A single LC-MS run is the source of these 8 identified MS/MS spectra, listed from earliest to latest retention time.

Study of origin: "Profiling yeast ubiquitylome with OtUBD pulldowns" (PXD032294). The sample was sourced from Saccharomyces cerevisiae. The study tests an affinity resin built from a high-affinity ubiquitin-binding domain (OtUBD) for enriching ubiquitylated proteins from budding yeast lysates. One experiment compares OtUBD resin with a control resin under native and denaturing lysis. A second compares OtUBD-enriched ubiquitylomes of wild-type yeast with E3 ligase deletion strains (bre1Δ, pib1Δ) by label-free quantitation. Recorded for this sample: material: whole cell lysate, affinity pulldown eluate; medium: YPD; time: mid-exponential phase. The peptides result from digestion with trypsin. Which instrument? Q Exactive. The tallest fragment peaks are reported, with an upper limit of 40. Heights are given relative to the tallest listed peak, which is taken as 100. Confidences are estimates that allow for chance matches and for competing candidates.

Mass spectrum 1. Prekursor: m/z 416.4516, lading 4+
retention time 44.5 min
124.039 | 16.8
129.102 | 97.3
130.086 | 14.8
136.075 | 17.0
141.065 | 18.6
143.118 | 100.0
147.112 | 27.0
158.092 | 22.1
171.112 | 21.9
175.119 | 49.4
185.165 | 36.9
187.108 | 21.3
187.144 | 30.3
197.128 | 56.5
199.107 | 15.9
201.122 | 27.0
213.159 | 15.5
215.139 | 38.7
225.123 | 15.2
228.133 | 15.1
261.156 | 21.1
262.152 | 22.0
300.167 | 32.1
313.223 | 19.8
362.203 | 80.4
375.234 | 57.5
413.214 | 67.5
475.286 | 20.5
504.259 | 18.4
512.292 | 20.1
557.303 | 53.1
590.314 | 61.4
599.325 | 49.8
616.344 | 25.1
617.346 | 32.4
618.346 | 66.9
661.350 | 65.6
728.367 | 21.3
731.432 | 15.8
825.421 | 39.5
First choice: NADDAHTIPESHLSR - 0.99
Peak labels:
158.092  a2
175.119  y1
262.152  y2
300.167  y5++
375.234  y3
413.214  y7++
512.292  y4
599.325  y5
728.367  y6
825.421  y7

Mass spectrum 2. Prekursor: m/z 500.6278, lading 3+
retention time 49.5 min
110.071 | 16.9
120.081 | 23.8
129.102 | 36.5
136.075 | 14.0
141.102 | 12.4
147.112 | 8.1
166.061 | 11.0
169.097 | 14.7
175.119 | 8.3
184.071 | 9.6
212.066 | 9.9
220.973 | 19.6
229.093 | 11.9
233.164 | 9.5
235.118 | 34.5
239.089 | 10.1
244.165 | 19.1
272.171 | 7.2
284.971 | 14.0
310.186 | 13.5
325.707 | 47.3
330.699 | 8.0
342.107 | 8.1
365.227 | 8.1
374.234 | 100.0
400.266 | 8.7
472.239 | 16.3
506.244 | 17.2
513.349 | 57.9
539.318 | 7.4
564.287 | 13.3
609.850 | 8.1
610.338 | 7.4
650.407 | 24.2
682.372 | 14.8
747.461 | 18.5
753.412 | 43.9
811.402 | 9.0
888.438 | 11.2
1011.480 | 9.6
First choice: APLKEVDPHLRPK - 0.99
Peak labels:
110.071  H immonium
129.102  y1-H2O
141.102  a2
147.112  y1
169.097  b2
235.118  int. PH
244.165  y2
325.707  y5++
374.234  y6++
400.266  y3
472.239  int. KEVD
513.349  y4
539.318  b5
609.850  y10++
650.407  y5
682.372  int. PLKEVD
747.461  y6
753.412  b7

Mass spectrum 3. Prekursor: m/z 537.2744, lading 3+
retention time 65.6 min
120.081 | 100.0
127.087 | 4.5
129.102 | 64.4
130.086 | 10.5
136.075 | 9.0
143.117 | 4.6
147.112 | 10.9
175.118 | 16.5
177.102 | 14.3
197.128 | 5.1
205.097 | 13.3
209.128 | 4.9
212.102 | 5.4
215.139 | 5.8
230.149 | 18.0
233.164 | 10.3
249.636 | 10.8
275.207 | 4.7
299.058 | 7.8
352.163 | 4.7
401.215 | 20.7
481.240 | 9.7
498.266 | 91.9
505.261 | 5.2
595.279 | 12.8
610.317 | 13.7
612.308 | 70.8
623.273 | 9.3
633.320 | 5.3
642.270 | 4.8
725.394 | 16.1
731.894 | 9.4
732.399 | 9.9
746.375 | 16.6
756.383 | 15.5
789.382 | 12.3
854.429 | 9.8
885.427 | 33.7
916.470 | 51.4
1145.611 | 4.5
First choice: LPGGTTTQEINPPER - 0.90
Peak labels:
175.118  y1
212.102  int. NP
249.636  y4++
401.215  y3
481.240  y4-NH3
498.266  y4
595.279  y5-NH3
610.317  b7-H2O
612.308  y5
725.394  y6
756.383  b8
854.429  y7
885.427  b9

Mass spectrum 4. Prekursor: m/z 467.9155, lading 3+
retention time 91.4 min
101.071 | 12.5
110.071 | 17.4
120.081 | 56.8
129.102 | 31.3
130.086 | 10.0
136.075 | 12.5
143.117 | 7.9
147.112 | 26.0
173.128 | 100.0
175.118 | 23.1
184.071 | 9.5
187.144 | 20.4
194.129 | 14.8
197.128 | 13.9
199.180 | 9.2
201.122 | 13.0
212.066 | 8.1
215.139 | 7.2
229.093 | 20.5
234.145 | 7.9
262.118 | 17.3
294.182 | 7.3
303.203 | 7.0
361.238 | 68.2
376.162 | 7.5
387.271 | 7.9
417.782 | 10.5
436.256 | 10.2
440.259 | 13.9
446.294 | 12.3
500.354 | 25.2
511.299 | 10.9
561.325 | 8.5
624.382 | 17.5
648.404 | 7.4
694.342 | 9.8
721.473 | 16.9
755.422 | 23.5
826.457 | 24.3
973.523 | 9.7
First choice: TVNNFAMLAHGVK - 0.99
Peak labels:
110.071  H immonium
120.081  F immonium
129.102  y1-H2O
130.086  y1-NH3
147.112  y1
173.128  a2
201.122  b2
229.093  int. NN
262.118  int. NF
303.203  y3
376.162  int. NNF
440.259  y4
511.299  y5
624.382  y6
755.422  y7
826.457  y8
973.523  y9

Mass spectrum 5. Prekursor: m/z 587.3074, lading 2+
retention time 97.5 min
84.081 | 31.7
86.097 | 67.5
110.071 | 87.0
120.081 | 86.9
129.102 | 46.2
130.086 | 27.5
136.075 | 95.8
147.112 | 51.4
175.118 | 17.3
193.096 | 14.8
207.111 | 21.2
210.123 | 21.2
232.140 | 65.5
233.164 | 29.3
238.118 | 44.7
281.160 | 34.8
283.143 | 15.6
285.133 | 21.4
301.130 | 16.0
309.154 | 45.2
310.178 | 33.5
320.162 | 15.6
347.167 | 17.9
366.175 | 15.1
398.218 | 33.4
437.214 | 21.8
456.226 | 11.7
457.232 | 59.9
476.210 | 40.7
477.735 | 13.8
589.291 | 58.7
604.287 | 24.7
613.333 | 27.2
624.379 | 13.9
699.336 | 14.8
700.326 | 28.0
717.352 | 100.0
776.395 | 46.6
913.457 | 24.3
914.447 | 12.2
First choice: LFHYGVFYK - 0.99
Peak labels:
84.081  K-NH3 immonium
86.097  L/I immonium
110.071  H immonium
120.081  F immonium
129.102  y1-H2O
130.086  y1-NH3
136.075  Y immonium
147.112  y1
233.164  a2
285.133  int. FH
301.130  int. HY
310.178  y2
320.162  int. YGV
398.218  b3
457.232  y7++
613.333  y5
776.395  y6
913.457  y7

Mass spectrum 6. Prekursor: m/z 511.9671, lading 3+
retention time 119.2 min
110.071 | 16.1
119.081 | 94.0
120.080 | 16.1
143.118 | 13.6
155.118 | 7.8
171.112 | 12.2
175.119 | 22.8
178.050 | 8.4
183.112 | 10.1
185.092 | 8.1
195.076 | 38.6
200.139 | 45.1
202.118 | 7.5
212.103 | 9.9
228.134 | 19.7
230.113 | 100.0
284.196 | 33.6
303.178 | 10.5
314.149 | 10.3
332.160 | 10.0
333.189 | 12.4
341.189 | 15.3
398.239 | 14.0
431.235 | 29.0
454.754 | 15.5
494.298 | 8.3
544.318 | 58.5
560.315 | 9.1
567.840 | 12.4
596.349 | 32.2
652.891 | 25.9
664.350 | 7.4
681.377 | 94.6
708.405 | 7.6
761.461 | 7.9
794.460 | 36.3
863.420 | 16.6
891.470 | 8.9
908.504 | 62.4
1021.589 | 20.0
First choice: TQLGLLNLHLQQR - 0.99
Peak labels:
110.071  H immonium
143.118  int. LG-CO
171.112  int. LG
175.119  y1
200.139  int. LN-CO
202.118  a2
212.103  b2-H2O
228.134  int. LN
230.113  b2
284.196  int. LGL
303.178  y2
341.189  y5++
398.239  int. GLLN
431.235  y3
454.754  y7++
544.318  y4
567.840  y9++
596.349  y10++
652.891  y11++
664.350  y5-NH3
681.377  y5
708.405  y12-NH3++
794.460  y6
891.470  y7-NH3
908.504  y7
1021.589  y8

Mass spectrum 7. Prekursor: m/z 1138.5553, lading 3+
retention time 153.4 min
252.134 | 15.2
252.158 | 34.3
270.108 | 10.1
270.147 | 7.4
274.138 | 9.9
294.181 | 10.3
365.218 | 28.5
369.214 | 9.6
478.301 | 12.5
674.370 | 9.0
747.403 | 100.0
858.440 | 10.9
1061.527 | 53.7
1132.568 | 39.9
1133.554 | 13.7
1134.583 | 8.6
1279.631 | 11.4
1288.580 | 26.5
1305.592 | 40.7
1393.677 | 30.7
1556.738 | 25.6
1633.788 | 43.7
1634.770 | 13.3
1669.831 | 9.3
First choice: TGLGNESTATNSATPTAVALYNFAGEQPGDLAFK - 0.90
Peak labels:
252.134  int. ATP-H2O
270.108  int. PGD
270.147  int. ATP
274.138  int. TAT
294.181  y2
365.218  y3
369.214  int. PTAV
478.301  y4
747.403  y7
858.440  y8-NH3
1061.527  y10
1132.568  y11
1279.631  y12
1305.592  b14
1393.677  y13
1556.738  y14
1669.831  y15

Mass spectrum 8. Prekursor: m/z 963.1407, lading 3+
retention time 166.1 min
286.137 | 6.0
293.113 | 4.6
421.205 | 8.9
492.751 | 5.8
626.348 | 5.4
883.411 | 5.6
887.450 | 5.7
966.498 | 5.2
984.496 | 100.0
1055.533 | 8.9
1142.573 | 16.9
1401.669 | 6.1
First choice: GLDYYTGLIYEVVTSASAPPENASELK - 0.90
Peak labels:
286.137  b3
293.113  int. YE
492.751  y9++
883.411  b8
887.450  y8
966.498  y9-H2O
984.496  y9
1055.533  y10
1142.573  y11
1401.669  y14